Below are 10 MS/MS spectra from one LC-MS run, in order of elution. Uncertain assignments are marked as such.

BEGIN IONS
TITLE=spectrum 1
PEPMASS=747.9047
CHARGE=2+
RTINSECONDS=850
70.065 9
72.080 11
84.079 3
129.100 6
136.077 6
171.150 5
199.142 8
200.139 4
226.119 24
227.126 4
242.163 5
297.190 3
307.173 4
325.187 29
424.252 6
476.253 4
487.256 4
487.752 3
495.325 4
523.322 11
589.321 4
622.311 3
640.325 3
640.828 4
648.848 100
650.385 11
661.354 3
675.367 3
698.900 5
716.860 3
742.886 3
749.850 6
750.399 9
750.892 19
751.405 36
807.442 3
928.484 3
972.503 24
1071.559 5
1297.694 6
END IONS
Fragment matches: 675.367 is y7, 972.503 is y10 +PAE, 1071.559 is y11 +V, 648.848 is y13 2+ +PQ, 199.142 is b2 +VV, 424.252 is b4 +PQ, 523.322 is b5 +V, 129.100 is y1-H2O, 640.325 is y13-NH3 2+, 171.150 is a2, 495.325 is a5, 226.119 is int PQ, 325.187 is int VPQ, 70.065 is imm(P), 72.080 is imm(V), 84.079 is imm(K-NH3), 640.828 is y13-NH3 2+ isotope
Plausible peptides: {"VVPQVPAESADAALK": 0.90}

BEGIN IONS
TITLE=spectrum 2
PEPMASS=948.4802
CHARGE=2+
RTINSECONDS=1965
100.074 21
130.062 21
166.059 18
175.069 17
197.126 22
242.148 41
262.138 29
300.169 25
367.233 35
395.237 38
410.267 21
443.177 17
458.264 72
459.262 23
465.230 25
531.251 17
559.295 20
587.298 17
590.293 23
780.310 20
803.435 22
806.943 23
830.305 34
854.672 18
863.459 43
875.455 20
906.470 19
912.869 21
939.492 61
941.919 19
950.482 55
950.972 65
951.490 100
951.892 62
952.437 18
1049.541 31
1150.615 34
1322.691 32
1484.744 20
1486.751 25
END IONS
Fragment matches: 262.138 is y2 +DK, 458.264 is y4 +PV, 587.298 is y5 +E, 863.459 is y7 +LY, 1484.744 is y13, 242.148 is b2 +QL, 875.455 is y16-H2O 2+, 395.237 is b4-NH3, 939.492 is p-H2O 2+
Plausible peptides: {"QLGIYSSVGQLYEPVDK": 0.90}

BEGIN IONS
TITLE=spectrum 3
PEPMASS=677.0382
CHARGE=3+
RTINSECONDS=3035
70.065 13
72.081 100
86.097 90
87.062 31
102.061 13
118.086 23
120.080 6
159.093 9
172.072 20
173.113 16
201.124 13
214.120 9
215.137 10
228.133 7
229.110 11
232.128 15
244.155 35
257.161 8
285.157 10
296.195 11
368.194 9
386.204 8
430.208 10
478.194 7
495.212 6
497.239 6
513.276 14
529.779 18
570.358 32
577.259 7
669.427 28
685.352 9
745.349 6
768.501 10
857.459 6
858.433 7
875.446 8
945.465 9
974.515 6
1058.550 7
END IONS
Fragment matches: 570.358 is y6, 669.427 is y7 +V, 768.501 is y8 +V, 172.072 is b2 +GN, 285.157 is b3 +I, 386.204 is b4 +T, 685.352 is b7 +EGL, 368.194 is b4-H2O, 497.239 is b5-H2O, 257.161 is a3, 214.120 is int VGG, 215.137 is int IT, 228.133 is int NI, 478.194 is int FSNE, 70.065 is imm(P), 72.081 is imm(V), 86.097 is imm(L/I), 120.080 is imm(F)
Plausible peptides: {"GNITEGLVFSNEVVGGVIPK": 0.90}

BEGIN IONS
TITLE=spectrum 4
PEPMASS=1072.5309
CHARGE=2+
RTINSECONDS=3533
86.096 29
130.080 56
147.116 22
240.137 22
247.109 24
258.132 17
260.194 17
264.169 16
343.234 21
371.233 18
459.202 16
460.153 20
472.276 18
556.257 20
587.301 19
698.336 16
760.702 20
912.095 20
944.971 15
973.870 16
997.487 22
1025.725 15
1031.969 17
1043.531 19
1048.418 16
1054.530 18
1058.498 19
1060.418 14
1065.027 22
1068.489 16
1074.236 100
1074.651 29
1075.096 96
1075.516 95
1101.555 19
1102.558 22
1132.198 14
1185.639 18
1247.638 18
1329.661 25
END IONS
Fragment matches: 147.116 is y1 +K, 1101.555 is y9, 1329.661 is y11 +LD, 371.233 is b4, 472.276 is b5 +T, 587.301 is b6 +D, 1043.531 is b10, 240.137 is b3-H2O, 698.336 is b7-H2O, 343.234 is a4, 86.096 is imm(L/I), 1102.558 is y9 isotope
Plausible peptides: {"GTVITDEVLDGLEHGQWFK": 0.90}

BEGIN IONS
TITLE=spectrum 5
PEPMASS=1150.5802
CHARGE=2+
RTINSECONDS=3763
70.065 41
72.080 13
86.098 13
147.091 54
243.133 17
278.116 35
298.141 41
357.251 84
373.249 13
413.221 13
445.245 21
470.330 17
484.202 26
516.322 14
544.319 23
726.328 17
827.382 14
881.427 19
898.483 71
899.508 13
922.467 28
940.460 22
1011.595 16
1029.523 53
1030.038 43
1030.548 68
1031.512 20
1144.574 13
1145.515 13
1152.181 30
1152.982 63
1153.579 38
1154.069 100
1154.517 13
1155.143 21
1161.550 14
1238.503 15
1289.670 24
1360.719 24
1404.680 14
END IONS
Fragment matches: 357.251 is y3 +PLK, 470.330 is y4 +L, 1011.595 is y9, 1289.670 is y11 +DY, 1360.719 is y12 +A, 1029.523 is y19 2+, 243.133 is b2 +IE, 726.328 is b7, 827.382 is b8 +T, 940.460 is b9 +L, 922.467 is b9-H2O, 298.141 is int EPA, 413.221 is int AMLP, 484.202 is int PAEGE, 70.065 is imm(P), 86.098 is imm(L/I)
Plausible peptides: {"IEPAEGETLADYLPEAMLPLK": 0.90}

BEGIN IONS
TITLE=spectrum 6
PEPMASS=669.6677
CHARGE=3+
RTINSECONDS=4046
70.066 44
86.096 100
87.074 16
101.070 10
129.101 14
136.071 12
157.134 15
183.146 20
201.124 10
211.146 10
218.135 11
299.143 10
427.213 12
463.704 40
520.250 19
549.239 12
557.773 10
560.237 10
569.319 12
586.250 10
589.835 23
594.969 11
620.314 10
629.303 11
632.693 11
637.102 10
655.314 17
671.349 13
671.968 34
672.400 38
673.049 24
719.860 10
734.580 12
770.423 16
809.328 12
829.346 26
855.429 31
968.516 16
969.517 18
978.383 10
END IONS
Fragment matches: 655.314 is y5, 855.429 is y7 +SL, 968.516 is y8 +L, 589.835 is y10 2+ +PI, 586.250 is b5, 829.346 is b8 +AGD, 463.704 is b9 2+ +P, 520.250 is b10 2+ +I, 620.314 is b12 2+ +LS, 129.101 is y1-H2O, 201.124 is int LS, 211.146 is int PI, 70.066 is imm(P), 86.096 is imm(L/I), 969.517 is y8 isotope
Plausible peptides: {"HVDAYAGDPILSLMETFK": 0.90}

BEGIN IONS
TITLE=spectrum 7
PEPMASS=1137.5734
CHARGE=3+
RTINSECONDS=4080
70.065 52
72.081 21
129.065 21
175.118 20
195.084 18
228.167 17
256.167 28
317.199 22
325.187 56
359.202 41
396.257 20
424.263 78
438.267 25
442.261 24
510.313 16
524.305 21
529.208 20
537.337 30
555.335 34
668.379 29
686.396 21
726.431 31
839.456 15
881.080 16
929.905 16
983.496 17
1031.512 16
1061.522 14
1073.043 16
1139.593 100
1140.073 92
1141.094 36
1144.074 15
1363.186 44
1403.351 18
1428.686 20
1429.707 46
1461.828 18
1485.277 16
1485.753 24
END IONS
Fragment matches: 175.118 is y1 +R, 359.202 is y3 +PS, 839.456 is y8, 1461.828 is y14, 1363.186 is y26 2+, 1428.686 is y27 2+ +M, 256.167 is b3 +GVV, 442.261 is b5 +SV, 686.396 is b7 +IM, 325.187 is b4-H2O, 424.263 is b5-H2O, 537.337 is b6-H2O, 668.379 is b7-H2O, 228.167 is a3, 438.267 is int LNPL, 70.065 is imm(P), 72.081 is imm(V)
Plausible peptides: {"GVVSVIMPVEDMPHDANGTPVDVVLNPLGVPSR": 0.60}

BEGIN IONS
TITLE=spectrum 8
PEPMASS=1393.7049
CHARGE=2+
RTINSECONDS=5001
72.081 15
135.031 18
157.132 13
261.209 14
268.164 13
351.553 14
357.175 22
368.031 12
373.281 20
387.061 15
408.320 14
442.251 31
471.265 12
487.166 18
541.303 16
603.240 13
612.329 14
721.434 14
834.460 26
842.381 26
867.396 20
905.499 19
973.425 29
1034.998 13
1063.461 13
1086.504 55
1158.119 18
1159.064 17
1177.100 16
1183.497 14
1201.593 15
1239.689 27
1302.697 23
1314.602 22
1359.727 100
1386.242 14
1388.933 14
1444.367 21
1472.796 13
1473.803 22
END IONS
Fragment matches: 373.281 is y3 +LLK, 834.460 is y7, 905.499 is y8 +A, 1302.697 is y12, 1359.727 is y13 +G, 1472.796 is y14 +I, 1159.064 is y22 2+, 541.303 is b6, 612.329 is b7 +A, 842.381 is b9 +DD, 973.425 is b10 +M, 1086.504 is b11 +I, 1314.602 is b13 +LD, 157.132 is a2, 268.164 is int IGP, 357.175 is int ADVA, 72.081 is imm(V), 1473.803 is y14 isotope
Plausible peptides: {"AIADVAADDMILDIGPQTAANFAELLK": 0.90}

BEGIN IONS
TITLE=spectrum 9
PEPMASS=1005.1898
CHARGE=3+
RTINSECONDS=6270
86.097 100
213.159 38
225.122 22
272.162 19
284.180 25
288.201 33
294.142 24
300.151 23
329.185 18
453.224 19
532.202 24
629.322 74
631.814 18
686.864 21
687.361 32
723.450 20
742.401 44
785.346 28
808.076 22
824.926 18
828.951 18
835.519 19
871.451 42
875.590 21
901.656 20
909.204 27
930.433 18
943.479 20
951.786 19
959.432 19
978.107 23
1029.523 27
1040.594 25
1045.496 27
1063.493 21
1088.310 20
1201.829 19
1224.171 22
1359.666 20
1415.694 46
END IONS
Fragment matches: 288.201 is y2 +LR, 629.322 is y5 +PED, 742.401 is y6 +L, 871.451 is y7 +E, 1029.523 is y9 +SA, 1415.694 is y13, 272.162 is b3 +TVA, 1063.493 is b9, 785.346 is b7-H2O, 1045.496 is b9-H2O, 213.159 is int VL, 532.202 is int TWDE, 86.097 is imm(L/I)
Plausible peptides: {"TVATWDEFLPVLLLGEISSAELPEDLR": 0.90}

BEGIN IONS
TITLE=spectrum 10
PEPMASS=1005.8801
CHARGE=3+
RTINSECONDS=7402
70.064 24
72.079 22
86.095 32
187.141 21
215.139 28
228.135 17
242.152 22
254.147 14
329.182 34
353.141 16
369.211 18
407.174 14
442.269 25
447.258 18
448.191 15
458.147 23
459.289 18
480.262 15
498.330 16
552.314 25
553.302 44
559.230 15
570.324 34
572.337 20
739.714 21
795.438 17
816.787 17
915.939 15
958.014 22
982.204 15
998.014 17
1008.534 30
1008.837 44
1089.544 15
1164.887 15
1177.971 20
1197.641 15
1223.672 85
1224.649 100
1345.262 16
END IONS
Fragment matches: 1223.672 is y24 2+, 215.139 is b2 +TL, 329.182 is b3 +N, 442.269 is b4 +L, 570.324 is b5 +Q, 795.438 is b8 +PGA, 552.314 is b5-H2O, 553.302 is b5-NH3, 228.135 is int LN, 242.152 is int LQ, 70.064 is imm(P), 72.079 is imm(V), 86.095 is imm(L/I)
Plausible peptides: {"TLNLQPGAIITGIVVDIDGDWVTVHAGLK": 0.60}

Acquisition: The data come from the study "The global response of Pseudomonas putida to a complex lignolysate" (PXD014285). The specimen is from Pseudomonas putida KT2440. Conditions of this sample: strain: KT2440; material: cell pellet; time: 10 hours. The digest was prepared with trypsin. Instrument | 6550 iFunnel Q-TOF LC/MS.